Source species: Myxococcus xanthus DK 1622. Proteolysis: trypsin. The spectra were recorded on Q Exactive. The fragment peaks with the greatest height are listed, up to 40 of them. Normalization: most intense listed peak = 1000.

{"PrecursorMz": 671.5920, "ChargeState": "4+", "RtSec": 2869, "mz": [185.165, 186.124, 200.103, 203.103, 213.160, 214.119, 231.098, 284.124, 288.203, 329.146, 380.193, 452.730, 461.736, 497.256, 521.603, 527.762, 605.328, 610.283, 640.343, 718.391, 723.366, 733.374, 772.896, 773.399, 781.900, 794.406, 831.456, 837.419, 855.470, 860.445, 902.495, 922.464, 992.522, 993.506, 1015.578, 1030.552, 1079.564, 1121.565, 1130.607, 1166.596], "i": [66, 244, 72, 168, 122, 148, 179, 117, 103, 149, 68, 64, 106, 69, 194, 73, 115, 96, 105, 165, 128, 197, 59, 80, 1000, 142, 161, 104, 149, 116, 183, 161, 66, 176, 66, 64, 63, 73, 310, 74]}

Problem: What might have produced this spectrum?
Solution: TELEHIAQAQPGELSSHHLSETLR (almost certain)

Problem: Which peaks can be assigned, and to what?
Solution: y2 +LR 288.203, y5 +SET 605.328, y7 +HL 855.470, y8 +H 992.522, y9 +S 1079.564, y10 +S 1166.596, y11^2 +L 640.343, y13^2 +GE 733.374, y14^2 +P 781.900, y14^3 521.603, b2 +TE 231.098, b5 +LEH 610.283, b6 +I 723.366, b7 +A 794.406, b8 +Q 922.464, b8^2 461.736, b9 +A 993.506, b9^2 497.256, b10 +Q 1121.565, y3-H2O^2 186.124, y14-H2O^2 772.896, b8-H2O^2 452.730, b16-H2O^2 837.419, a2 203.103, AQ internal 200.103, PGE internal 284.124, LEH internal 380.193, y14-H2O^2+i 773.399

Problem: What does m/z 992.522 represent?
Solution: At m/z 992.522 the ion is y8, which denotes the last 8 residues (HHLSETLR), charge 1+.

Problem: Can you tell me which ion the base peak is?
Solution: m/z 781.900: y14^2, the last 14 residues (PGELSSHHLSETLR), charge 2+.

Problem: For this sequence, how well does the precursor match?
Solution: The calculated m/z equals 671.5913; accordingly, the error equals +1.0 ppm.

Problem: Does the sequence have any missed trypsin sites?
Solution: Missed sites: 0.